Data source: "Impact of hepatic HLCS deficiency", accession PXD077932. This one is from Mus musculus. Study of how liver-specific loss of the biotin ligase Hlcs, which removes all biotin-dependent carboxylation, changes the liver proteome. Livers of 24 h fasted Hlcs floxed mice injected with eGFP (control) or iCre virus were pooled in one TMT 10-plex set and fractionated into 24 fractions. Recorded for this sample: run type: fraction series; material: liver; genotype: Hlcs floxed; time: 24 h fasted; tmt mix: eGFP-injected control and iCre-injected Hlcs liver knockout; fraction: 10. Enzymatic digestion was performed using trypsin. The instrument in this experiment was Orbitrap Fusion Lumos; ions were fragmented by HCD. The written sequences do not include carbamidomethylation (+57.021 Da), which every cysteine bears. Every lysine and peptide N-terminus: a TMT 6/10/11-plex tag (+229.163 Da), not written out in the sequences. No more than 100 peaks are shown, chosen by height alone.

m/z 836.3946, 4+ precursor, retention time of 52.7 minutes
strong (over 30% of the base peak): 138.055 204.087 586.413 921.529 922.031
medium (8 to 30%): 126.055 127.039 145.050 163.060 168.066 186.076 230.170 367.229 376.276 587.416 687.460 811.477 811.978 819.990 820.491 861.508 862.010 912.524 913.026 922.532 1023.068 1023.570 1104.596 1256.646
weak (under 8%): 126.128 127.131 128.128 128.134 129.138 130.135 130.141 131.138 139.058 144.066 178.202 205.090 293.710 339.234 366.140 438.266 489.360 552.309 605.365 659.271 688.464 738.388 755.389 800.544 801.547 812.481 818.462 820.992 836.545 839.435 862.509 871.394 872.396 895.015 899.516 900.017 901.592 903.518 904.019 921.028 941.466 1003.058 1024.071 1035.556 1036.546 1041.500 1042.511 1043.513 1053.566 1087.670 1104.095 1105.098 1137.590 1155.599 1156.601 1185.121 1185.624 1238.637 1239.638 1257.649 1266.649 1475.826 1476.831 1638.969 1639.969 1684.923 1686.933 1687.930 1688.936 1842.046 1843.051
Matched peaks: 376.276 (y(1) +K), 489.360 (y(2) +L), 586.413 (y(3) +P), 293.710 (y(3)^2+), 687.460 (y(4) +T), 800.544 (y(5) +L), 901.592 (y(6) +T), 1087.670 (y(7) +W), 367.229 (b(1) +H), 438.266 (b(2) +A), 552.309 (b(3) +N), 738.388 (b(4) +W), 839.435 (b(5) +T), 1053.566 (b(7) +LT), 1035.556 (b(7)-H2O), 1036.546 (b(7)-NH3), 339.234 (a(1)), 138.055 (HexNAc fragment), 144.066 (HexNAc fragment), 168.066 (HexNAc-2H2O), 186.076 (HexNAc-H2O), 204.087 (HexNAc), 366.140 (HexHexNAc), 819.990 (Y0^2+), 921.529 (Y1^2+), 1023.068 (Y2^2+), 1104.095 (Y3^2+), 1185.121 (Y4^2+), 1638.969 (Y0), 1842.046 (Y1), 230.170 (cleaved tag), 126.128 (reporter ion), 127.131 (reporter ion), 128.128 (reporter ion), 128.134 (reporter ion), 129.138 (reporter ion), 130.135 (reporter ion), 130.141 (reporter ion), 131.138 (reporter ion), 139.058 (HexNAc fragment isotope), 205.090 (HexNAc isotope), 587.416 (y(3) isotope), 688.464 (y(4) isotope), 801.547 (y(5) isotope), 820.491 (Y0^2+ isotope), 820.992 (Y0^2+ 2nd isotope), 922.031 (Y1^2+ isotope), 922.532 (Y1^2+ 2nd isotope), 1023.570 (Y2^2+ isotope), 1024.071 (Y2^2+ 2nd isotope), 1104.596 (Y3^2+ isotope), 1105.098 (Y3^2+ 2nd isotope), 1185.624 (Y4^2+ isotope), 1639.969 (Y0 isotope), 1843.051 (Y1 isotope)
Top hit: HAN[Glycan:HexNAc2Hex8]WTLTPLK with an M+1 precursor
Probability: 0.90
Modified residues: an N-glycan of composition HexNAc2Hex8 on N3; Chemical formula: C135[13C]8H231N19[15N]2O68; Monoisotopic mass: 3340.5472 Da; Cleavages seen: 9 of 9; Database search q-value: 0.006; Measured neutral mass: 3341.549 Da (M+1 peak); Order not fixed by the main ion series: none